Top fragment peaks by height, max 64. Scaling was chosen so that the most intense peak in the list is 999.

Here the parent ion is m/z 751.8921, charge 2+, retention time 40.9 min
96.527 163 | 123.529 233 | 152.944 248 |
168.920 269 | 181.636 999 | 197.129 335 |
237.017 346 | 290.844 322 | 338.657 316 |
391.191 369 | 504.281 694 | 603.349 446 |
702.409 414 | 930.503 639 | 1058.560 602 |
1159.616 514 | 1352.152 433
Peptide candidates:
  ITETQNNVVITDR, 0.99
PTMs: none; Chemical formula: C62H107N19O24; Monoisotopic mass: 1501.7736 Da; Protein match: ATP-dependent 6-phosphofructokinase 7 (PFK7, Q9C5J7); Organism: Arabidopsis thaliana; Neutral mass: 1501.770 Da
Marked peaks: [(391.191, "y3"), (504.281, "y4"), (603.349, "y5"), (702.409, "y6"), (930.503, "y8"), (1058.560, "y9"), (1159.616, "y10"), (197.129, "b2-H2O")]

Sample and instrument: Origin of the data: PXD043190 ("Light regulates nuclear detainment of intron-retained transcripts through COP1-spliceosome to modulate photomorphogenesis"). The sample originates from Arabidopsis thaliana. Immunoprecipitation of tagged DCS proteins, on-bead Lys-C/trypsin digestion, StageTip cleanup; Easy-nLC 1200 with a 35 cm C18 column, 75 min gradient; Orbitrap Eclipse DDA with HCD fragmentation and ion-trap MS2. Cleaved with trypsin. Fragment ions were generated by HCD.